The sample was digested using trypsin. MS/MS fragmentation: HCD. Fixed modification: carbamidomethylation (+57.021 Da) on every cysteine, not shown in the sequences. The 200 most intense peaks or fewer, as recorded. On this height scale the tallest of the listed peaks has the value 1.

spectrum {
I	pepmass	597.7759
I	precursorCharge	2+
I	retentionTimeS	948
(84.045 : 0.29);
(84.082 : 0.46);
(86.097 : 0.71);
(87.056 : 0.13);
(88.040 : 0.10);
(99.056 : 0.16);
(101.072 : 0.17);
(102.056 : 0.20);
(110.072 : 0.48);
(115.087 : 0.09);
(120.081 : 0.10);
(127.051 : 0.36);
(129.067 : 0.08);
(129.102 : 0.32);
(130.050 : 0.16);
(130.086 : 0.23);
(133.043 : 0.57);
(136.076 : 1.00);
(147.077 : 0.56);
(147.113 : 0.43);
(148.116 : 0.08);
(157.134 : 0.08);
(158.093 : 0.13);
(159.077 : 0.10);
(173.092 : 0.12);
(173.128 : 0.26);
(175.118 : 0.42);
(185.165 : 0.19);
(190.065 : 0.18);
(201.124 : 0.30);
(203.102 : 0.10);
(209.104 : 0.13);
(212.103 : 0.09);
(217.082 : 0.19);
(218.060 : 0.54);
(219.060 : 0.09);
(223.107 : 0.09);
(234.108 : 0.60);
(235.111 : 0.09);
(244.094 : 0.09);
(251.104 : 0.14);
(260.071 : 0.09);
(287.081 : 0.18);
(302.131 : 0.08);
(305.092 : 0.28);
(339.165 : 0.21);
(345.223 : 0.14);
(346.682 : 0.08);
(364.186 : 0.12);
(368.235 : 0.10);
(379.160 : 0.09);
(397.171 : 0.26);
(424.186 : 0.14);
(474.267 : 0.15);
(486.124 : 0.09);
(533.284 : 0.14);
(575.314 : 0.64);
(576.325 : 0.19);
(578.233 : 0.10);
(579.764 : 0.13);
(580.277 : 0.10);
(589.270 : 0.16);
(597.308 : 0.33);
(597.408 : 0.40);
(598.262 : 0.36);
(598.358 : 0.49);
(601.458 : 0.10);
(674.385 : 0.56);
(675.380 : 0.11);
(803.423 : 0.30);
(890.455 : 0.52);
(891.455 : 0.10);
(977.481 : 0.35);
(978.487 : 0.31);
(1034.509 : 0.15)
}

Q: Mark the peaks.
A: 175.12 (y1), 345.22 (y3), 474.27 (y4), 575.31 (y5), 674.39 (y6), 803.42 (y7), 890.46 (y8), 977.48 (y9), 1034.51 (y10), 218.06 (b2), 305.09 (b3), 158.09 (y1-NH3), 287.08 (b3-H2O), 133.04 (a1), 190.07 (a2), 302.13 (int(TEA)), 84.05 (immonium E-H2O), 102.06 (immonium E), 891.46 (y8 isotope), 978.49 (y9 isotope)

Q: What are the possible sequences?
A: CGSSEVTEAVR (0.99)

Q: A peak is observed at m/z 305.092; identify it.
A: m/z 305.092 is assigned as b3, that is, the first 3 residues (CGS), charge 1+.

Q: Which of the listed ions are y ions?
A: y1, y3, y4, y5, y6, y7, y8, y9 and y10.

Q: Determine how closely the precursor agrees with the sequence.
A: Computed m/z 597.7746, giving +2.2 ppm error.